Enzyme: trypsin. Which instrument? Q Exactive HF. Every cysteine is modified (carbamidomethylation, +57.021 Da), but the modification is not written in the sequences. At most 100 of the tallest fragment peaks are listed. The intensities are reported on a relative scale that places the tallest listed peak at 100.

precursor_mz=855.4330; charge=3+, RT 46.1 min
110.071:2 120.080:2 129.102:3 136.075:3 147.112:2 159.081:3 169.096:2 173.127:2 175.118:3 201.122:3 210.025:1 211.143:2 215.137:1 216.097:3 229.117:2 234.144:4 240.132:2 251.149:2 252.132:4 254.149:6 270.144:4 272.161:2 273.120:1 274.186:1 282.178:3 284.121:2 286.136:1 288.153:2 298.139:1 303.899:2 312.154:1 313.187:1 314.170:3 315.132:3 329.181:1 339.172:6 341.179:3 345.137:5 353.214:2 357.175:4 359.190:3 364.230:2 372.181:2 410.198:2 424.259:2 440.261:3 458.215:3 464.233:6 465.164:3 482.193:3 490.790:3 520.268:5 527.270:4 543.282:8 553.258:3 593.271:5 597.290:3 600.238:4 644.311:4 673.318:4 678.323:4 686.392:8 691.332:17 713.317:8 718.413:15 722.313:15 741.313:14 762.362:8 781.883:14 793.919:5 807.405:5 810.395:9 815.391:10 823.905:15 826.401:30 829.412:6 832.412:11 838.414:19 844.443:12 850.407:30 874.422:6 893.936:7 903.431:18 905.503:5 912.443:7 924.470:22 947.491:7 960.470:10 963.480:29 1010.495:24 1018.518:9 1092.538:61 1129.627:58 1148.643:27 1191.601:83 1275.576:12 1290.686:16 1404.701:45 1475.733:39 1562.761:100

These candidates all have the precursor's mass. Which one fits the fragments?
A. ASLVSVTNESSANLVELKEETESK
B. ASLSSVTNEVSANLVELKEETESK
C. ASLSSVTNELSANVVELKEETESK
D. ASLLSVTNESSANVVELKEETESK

Option C.

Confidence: 99%
What each peak is:
y14	1562.761
y10	1191.601
y9	1092.538
y12	1404.701
y13	1475.733
y7	850.407
y8	963.480
y18++	1010.495
y11	1290.686
y6	722.313
y14++	781.883
y7-H2O	832.412
y16-H2O++	893.936
y4	464.233
b3-H2O	254.149
y15-H2O++	829.412
TNE internal	345.137
y5	593.271
NEL internal	357.175
b6-H2O	527.270
y2	234.144
SLS-H2O internal	270.144
SL internal	201.122
y1-H2O	129.102
b4-H2O	341.179
b4	359.190
TN internal	216.097
SL-CO internal	173.127
SLS internal	288.153
SANV internal	372.181
y1	147.112
b3	272.161
VE internal	229.117